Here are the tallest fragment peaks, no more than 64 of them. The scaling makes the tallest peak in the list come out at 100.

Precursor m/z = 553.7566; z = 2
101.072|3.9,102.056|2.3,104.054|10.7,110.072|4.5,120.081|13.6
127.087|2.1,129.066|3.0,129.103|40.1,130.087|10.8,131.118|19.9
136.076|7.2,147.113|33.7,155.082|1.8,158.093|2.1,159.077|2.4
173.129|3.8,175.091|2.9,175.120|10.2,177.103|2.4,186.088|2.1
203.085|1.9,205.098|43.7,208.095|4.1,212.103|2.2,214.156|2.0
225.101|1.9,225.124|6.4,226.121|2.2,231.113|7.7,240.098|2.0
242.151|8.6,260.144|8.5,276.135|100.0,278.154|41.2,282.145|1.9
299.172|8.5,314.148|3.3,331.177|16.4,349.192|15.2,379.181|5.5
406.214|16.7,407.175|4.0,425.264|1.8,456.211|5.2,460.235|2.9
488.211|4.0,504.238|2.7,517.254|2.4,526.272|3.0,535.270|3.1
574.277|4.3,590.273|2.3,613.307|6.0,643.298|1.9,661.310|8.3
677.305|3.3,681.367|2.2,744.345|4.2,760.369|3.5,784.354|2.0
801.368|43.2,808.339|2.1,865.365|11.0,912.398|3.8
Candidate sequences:
1. LQGM[Oxidation]SGGPGMR - confident
Modified residues: oxidation on M4; Monoisotopic mass: 1105.5008 Da; Error: -2.0 ppm; Matched intensity: 23%; Cleavages seen: 9 of 10; Protein's organism: Neurospora crassa; Residues whose order the peaks leave open: L1-Q2
Peak identities: 801.368 (b9), 865.365 (y9), 104.054 (imm. M), 175.120 (y1), 242.151 (b2), 299.172 (b3), 661.310 (y7), 225.124 (b2-NH3), 574.277 (y6), 744.345 (b8), 488.211 (y10-H2O²⁺), 101.072 (imm. Q), 460.235 (y4), 517.254 (y5), 212.103 (internal GGP), 158.093 (y1-NH3), 808.339 (y8), 214.156 (a2), 282.145 (b3-NH3), 643.298 (y7-H2O)

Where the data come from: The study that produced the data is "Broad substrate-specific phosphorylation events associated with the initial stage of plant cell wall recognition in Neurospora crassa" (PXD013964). Derived from Neurospora crassa. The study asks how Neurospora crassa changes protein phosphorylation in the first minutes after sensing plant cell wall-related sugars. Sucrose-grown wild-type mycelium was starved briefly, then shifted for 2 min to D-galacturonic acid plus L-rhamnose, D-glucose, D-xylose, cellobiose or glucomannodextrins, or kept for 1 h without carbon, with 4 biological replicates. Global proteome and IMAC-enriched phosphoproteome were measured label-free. enzyme=trypsin. Acquired on Q Exactive.